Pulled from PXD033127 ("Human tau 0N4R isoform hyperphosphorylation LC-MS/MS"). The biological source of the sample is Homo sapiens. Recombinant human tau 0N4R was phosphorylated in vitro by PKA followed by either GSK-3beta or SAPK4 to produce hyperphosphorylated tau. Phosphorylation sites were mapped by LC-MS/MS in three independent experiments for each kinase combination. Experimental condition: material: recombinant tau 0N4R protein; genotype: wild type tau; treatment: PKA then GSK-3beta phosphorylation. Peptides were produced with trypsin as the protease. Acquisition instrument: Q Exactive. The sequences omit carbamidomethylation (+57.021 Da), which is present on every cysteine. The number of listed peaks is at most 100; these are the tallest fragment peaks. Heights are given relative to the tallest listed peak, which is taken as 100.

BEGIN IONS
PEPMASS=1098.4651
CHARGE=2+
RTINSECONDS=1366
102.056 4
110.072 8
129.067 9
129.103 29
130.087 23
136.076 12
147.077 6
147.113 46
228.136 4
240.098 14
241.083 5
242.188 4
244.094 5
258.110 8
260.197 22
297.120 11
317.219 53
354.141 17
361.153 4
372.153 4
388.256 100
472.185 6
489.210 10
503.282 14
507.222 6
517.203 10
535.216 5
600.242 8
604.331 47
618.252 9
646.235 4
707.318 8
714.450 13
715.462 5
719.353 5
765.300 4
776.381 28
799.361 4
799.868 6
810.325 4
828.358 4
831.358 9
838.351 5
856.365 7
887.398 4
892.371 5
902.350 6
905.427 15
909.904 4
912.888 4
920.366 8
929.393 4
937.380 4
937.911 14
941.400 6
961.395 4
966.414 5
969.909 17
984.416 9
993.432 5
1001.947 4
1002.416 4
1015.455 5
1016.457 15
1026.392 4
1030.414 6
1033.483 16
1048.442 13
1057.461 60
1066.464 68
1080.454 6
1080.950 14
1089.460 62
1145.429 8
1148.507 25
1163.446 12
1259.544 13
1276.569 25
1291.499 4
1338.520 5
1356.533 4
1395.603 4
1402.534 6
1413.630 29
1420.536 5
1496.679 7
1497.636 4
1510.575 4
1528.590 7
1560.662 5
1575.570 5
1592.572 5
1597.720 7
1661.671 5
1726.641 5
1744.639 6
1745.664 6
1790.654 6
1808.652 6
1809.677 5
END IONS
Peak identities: -
Peptide: unidentified